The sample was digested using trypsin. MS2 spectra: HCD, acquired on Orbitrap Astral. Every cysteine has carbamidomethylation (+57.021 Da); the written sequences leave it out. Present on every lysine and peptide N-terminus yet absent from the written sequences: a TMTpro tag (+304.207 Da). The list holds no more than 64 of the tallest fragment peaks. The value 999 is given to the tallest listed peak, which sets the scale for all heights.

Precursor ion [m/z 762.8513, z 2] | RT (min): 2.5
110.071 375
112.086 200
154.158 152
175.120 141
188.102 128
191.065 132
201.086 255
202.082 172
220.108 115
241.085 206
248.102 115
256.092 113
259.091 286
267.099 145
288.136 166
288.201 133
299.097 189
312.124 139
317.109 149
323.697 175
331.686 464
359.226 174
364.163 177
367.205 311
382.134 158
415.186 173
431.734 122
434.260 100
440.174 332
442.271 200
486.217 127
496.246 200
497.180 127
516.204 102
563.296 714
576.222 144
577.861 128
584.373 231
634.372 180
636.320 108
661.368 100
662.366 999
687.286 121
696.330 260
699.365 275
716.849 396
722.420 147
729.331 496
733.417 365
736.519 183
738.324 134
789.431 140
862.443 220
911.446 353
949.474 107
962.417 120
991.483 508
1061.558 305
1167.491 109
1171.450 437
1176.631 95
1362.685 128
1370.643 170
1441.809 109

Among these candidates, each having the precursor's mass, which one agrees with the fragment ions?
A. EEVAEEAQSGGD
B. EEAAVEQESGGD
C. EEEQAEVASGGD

Answer: A, EEVAEEAQSGGD.

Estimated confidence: high
Explained peaks: 191.065 -> y2 | 202.082 -> internal SGG | 317.109 -> y4-H2O | 434.260 -> b1 | 516.204 -> y6-H2O | 563.296 -> b2 | 634.372 -> a3 | 662.366 -> b3 | 862.443 -> b5 | 962.417 -> y10 | 991.483 -> b6